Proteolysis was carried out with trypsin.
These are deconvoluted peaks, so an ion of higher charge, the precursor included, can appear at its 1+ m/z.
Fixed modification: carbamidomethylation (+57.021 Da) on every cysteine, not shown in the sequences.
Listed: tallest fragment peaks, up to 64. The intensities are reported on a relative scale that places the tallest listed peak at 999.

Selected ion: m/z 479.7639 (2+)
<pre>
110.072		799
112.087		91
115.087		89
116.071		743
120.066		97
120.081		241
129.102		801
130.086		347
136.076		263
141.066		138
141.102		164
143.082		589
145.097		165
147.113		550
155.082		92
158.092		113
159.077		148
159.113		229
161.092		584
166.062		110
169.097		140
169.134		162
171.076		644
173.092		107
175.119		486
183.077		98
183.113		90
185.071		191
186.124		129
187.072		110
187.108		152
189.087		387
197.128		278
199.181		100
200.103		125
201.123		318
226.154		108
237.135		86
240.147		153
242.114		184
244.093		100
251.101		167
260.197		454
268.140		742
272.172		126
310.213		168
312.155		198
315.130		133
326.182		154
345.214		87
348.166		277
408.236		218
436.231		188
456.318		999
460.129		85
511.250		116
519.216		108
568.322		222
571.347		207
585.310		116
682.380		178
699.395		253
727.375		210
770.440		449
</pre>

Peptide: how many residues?
Peptide length = 9 residues.

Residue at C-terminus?
Lysine [K].

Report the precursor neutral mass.
Result 957.513 Da; calc: (m/z − 1.00728) × 2.

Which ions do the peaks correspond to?
456.318 (y4) | 129.102 (y1-H2O) | 171.076 (b2-H2O) | 161.092 (a2) | 147.113 (y1) | 260.197 (y2) | 770.440 (y7) | 189.087 (b2) | 130.086 (y1-NH3) | 571.347 (y5) | 312.155 (DPV internal) | 242.114 (b3-H2O) | 682.380 (y6-NH3) | 310.213 (PVL internal) | 315.130 (AQD internal)

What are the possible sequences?
1. STAQDPVLK, 0.99

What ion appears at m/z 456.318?
m/z 456.318 is y4: the last 4 residues (PVLK), charge 1+.

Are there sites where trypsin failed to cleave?
None were missed.

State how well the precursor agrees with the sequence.
Referenced to the computed m/z of 479.7638, the error is +0.1 ppm.